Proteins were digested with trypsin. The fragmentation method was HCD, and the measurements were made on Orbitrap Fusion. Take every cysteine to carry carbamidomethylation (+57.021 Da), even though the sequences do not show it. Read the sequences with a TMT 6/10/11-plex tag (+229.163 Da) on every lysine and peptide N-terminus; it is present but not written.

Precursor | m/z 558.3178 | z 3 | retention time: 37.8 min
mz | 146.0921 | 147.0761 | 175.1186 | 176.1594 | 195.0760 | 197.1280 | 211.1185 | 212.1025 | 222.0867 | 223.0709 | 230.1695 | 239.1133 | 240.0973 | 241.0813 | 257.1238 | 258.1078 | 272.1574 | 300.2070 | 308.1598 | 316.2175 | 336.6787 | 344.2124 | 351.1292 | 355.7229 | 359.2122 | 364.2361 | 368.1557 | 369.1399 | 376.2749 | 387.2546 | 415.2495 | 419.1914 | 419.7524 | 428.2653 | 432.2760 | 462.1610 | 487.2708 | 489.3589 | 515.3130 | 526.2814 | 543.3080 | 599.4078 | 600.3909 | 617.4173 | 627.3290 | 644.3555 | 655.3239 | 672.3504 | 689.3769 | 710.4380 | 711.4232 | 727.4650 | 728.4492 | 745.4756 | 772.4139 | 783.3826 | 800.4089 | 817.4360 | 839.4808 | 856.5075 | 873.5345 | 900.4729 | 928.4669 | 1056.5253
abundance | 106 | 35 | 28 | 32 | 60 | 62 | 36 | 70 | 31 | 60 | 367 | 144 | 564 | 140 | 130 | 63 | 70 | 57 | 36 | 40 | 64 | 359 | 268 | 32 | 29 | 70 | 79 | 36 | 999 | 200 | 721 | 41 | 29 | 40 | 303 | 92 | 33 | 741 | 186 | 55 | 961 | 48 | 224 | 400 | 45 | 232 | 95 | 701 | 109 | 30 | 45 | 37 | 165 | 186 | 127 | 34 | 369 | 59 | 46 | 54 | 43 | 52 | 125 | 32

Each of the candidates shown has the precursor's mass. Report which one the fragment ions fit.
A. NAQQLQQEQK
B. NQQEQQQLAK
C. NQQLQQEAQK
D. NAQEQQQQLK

The answer is D. Matches (b and y ions) = 4 for A, 2 for B, 2 for C and 12 for D.

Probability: 99%
What each peak is: 230.1695 = tag ion, 240.0973 = QE-H2O internal, 257.1238 = QQ internal, 258.1078 = QE internal, 316.2175 = a1, 344.2124 = b1, 376.2749 = y1, 387.2546 = a2, 415.2495 = b2, 489.3589 = y2, 515.3130 = a3, 526.2814 = b3-NH3, 543.3080 = b3, 599.4078 = y3-H2O, 600.3909 = y3-NH3, 617.4173 = y3, 644.3555 = a4, 655.3239 = b4-NH3, 672.3504 = b4, 727.4650 = y4-H2O, 728.4492 = y4-NH3, 745.4756 = y4, 772.4139 = a5, 783.3826 = b5-NH3, 800.4089 = b5, 856.5075 = y5-NH3, 873.5345 = y5, 900.4729 = a6, 928.4669 = b6, 1056.5253 = b7